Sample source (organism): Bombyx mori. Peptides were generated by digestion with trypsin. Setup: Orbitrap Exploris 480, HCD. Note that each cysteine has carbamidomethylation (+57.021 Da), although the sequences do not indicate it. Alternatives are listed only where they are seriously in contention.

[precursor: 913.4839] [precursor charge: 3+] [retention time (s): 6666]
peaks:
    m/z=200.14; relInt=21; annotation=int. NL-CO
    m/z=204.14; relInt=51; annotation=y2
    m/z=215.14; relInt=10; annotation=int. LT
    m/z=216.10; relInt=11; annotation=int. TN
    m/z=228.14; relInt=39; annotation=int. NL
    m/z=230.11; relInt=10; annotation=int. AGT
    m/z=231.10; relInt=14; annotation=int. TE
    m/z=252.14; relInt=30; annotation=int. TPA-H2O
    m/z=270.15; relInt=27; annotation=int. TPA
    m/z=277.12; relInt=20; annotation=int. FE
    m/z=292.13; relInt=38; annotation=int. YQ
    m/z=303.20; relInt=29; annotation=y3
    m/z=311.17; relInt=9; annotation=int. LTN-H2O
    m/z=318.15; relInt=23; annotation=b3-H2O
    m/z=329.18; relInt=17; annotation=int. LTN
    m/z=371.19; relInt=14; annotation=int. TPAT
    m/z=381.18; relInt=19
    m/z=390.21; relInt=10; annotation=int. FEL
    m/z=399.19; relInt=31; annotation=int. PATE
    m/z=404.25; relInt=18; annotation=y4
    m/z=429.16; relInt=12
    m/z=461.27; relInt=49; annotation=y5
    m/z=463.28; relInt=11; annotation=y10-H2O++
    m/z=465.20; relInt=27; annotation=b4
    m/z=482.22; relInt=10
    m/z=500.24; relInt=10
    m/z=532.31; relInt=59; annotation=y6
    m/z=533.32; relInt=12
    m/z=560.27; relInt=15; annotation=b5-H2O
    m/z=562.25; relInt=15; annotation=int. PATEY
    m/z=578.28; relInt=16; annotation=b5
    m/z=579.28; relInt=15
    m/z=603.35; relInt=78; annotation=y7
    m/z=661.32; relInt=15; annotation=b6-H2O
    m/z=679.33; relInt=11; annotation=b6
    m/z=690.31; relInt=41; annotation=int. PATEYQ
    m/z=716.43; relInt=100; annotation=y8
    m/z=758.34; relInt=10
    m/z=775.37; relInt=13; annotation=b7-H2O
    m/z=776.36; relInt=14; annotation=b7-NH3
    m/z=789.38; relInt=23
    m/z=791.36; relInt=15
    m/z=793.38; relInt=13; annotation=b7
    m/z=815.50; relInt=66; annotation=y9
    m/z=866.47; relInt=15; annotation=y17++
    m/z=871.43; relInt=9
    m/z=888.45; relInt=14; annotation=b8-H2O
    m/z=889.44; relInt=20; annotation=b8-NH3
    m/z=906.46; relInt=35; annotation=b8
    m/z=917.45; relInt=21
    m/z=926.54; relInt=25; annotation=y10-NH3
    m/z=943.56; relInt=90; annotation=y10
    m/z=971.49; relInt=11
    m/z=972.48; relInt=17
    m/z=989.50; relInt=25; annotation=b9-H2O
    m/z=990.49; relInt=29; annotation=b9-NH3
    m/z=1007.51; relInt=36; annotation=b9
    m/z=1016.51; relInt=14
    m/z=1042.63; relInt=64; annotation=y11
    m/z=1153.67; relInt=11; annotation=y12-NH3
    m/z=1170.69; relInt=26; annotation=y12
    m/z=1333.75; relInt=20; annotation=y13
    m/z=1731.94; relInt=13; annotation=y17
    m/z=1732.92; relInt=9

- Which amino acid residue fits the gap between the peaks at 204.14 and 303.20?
  The difference is 99.06, which corresponds to valine (V), residue mass 99.07.

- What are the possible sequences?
  * TSFELTNLTPATEYQVQVIAAGTVGK (near certain, 99%)

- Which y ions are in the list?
  y2, y3, y4, y5, y6, y7, y8, y9, y10, y11, y12, y13 and y17.

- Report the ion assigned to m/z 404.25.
  Identity of m/z 404.25: y4 - the last 4 residues (TVGK), charge 1+.

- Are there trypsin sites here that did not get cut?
  There are none.